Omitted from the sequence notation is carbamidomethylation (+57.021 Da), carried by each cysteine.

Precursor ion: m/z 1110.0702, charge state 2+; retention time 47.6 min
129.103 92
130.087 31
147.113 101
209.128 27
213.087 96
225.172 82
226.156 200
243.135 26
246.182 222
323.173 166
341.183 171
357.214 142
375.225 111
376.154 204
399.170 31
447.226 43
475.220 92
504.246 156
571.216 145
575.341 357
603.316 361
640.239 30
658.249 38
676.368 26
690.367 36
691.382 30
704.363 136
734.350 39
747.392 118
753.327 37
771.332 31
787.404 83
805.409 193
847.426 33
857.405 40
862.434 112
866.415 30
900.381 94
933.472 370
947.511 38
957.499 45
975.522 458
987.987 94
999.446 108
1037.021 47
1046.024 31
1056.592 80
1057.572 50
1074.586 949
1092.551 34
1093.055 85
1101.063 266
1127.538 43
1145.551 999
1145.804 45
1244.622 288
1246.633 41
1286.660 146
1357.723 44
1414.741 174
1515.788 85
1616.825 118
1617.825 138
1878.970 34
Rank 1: KPDYVTTGIVPDWGDSIEVK
Confidence in the match: 0.99
Mods: none; Formula: C101H155N23O33; Monoisotopic mass: 2218.1158 Da; Explained intensity: 89%; Cleavages seen: 18 of 19; From protein: Methionine aminopeptidase 1D, mitochondrial (METAP1D, Q6UB28); Protein positions: 70-89; Observed mass: 2218.126 Da
Assigned peaks:
129.103 92 y1-H2O
130.087 31 y1-NH3
147.113 101 y1
209.128 27 b2-NH3
213.087 96 PD internal
225.172 82 unknown
226.156 200 b2
243.135 26 IE internal
246.182 222 y2
323.173 166 b3-H2O
341.183 171 b3
357.214 142 y3-H2O
375.225 111 y3
376.154 204 PDY internal
399.170 31 PDW internal
447.226 43 unknown
475.220 92 PDYV internal
504.246 156 b4
571.216 145 PDWGD internal
575.341 357 y5
603.316 361 b5
640.239 30 unknown
658.249 38 PDWGDS internal
676.368 26 a6
690.367 36 y6
691.382 30 unknown
704.363 136 b6
734.350 39 unknown
747.392 118 y7
753.327 37 unknown
771.332 31 unknown
787.404 83 b7-H2O
805.409 193 b7
847.426 33 unknown
857.405 40 b16-H2O²⁺
862.434 112 b8
866.415 30 b16²⁺
900.381 94 unknown
933.472 370 y8
947.511 38 unknown
957.499 45 b9-H2O
975.522 458 b9
987.987 94 unknown
999.446 108 unknown
1037.021 47 b19²⁺
1046.024 31 y19²⁺
1056.592 80 unknown
1057.572 50 b10-NH3
1074.586 949 b10
1092.551 34 unknown
1093.055 85 unknown
1101.063 266 precursor-H2O²⁺
1127.538 43 y10-H2O
1145.551 999 y10
1145.804 45 unknown
1244.622 288 y11
1246.633 41 unknown
1286.660 146 b12
1357.723 44 unknown
1414.741 174 y13
1515.788 85 y14
1616.825 118 y15
1617.825 138 y15 13C
1878.970 34 y17

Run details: The analysed material came from Homo sapiens. Digestion protease: trypsin. Note that fragmentation was by HCD.